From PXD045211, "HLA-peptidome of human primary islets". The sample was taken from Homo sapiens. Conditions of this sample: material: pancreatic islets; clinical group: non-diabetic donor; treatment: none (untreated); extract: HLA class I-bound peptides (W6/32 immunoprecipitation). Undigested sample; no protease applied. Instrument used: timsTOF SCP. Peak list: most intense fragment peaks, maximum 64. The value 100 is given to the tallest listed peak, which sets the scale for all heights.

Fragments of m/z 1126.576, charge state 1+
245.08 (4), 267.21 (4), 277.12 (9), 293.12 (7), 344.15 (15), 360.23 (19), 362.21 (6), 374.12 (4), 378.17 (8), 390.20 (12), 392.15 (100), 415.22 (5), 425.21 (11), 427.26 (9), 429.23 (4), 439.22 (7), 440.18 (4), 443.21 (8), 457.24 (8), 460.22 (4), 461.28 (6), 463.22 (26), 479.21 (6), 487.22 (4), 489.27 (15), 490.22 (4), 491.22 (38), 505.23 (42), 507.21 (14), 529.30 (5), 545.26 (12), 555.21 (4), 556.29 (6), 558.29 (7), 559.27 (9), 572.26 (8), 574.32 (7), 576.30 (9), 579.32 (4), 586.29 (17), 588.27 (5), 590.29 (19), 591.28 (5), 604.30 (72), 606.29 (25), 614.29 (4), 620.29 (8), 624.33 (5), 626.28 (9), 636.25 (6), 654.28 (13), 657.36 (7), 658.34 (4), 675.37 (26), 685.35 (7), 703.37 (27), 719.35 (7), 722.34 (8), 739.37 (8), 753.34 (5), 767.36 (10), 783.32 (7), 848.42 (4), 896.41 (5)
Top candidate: VLFEDVYEL (98%)
Modified residues: none
Molecular formula: C54H79N9O17
Calculated mass: 1125.5594 Da
Source protein: Peripheral plasma membrane protein CASK (CASK, O14936)
Protein positions: 6-14
Taxon: Homo sapiens
Order not fixed by the main ion series: V1-F3, Y7-L9
Peaks accounted for:
360.23 → b3+
489.27 → b4+
604.30 → b5+
703.37 → b6+
620.29 → y5-H2O+
896.41 → y7-H2O+
586.29 → b5-H2O+
685.35 → b6-H2O+
848.42 → b7-H2O+
461.28 → a4+
576.30 → a5+
675.37 → a6+
344.15 → internal EDV
378.17 → internal DVY
390.20 → internal LFE
392.15 → internal FED
491.22 → internal FEDV
505.23 → internal LFED
507.21 → internal EDVY